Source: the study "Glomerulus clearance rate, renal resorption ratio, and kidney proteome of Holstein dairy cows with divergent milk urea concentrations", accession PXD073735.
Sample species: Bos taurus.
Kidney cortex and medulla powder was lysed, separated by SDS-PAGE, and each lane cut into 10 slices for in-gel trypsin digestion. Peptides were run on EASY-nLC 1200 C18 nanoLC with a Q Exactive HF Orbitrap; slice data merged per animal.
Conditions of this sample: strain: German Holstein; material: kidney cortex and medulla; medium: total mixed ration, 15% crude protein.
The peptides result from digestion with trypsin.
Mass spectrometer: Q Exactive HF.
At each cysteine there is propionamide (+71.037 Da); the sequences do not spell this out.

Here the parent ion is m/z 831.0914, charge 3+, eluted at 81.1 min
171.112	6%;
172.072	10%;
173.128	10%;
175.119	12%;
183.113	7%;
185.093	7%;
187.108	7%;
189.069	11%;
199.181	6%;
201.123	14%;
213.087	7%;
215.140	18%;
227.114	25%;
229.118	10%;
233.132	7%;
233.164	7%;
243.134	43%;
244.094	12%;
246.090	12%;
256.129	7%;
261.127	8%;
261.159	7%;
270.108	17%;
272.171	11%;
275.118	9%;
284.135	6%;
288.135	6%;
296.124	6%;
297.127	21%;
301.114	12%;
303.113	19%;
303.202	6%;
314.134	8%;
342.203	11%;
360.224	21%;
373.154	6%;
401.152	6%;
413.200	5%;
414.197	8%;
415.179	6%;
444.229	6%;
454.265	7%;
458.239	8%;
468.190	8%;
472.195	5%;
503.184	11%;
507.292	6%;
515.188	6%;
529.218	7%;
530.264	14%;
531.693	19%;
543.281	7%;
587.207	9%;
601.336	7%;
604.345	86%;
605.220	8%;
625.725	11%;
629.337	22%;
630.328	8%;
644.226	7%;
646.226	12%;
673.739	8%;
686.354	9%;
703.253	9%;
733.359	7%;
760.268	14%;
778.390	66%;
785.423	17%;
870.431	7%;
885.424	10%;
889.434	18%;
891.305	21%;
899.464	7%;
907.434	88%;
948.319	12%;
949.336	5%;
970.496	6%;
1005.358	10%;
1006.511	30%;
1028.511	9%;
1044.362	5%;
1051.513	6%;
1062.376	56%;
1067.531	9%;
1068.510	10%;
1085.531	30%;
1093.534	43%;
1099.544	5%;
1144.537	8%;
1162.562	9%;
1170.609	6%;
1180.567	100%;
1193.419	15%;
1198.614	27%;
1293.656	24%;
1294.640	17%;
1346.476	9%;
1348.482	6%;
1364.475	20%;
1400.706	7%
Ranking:
* LEVGMVGVNEGLISSVECPFGGVK | 99%
Mods: only the fixed ones
Molecular formula: C109H179N27O35S2
Precursor mass error: +1.0 ppm
Cleavages seen: 19 of 23
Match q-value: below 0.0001
Source protein: Succinate-semialdehyde dehydrogenase (ALDH5A1, A0AAA9TXM1)
Precursor neutral mass: 2490.252 Da
Stretches of unproven order: L1-E2, G4-M5, G22-K24
Marked peaks:
ion	m/z
int GL	171.112
int IS-CO	173.128
int IS-H2O	183.113
int SV	187.108
int GM	189.069
int IS	201.123
a2	215.140
int EV	229.118
b2	243.134
int NE	244.094
int VGM	288.135
int NEG	301.114
y3	303.202
b3	342.203
y4	360.224
int ECP	401.152
int NEGL	414.197
int PFGGV	458.239
y5	507.292
b5	530.264
a6	601.336
y6	604.345
b6	629.337
b7	686.354
y7	778.390
b8	785.423
b9	899.464
y8	907.434
y9	1006.511
b10	1028.511
b11-NH3	1068.510
b11	1085.531
y10	1093.534
y11-H2O	1162.562
y11	1180.567
b12	1198.614
y12	1293.656